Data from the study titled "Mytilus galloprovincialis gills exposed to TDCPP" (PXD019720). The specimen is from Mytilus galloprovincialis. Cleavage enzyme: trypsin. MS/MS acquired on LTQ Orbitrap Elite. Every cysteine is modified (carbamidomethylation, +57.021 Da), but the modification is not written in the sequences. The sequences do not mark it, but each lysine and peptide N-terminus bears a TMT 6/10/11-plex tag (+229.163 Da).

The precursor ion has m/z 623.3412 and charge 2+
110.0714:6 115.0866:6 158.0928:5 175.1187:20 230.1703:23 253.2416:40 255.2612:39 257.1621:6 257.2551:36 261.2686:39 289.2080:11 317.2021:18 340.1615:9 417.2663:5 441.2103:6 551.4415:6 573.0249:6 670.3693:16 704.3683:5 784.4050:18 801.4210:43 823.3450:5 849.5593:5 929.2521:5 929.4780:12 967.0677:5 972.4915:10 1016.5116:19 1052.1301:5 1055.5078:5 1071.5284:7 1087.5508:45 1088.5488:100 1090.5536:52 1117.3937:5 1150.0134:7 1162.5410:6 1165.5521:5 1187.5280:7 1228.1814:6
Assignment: SQPQNTSVR
Match probability: 99%
Alternatives: nothing close
Modified residues: only the fixed ones | Molecular formula: C48[13C]4H89N16[15N]O18 | Precursor mass error: +0.2 ppm | Measured neutral mass: 1244.668 Da | Stretches of unproven order: N5-S7
Assignments: y1-NH3 = 158.09 | y1 = 175.12 | intact tag = 230.17 | y2-NH3 = 257.16 | a1 = 289.21 | b1 = 317.20 | internal PQN = 340.16 | a2 = 417.27 | internal PQNT = 441.21 | b4 = 670.37 | y6 = 704.37 | y7 = 801.42 | y8 = 929.48 | b7 = 972.49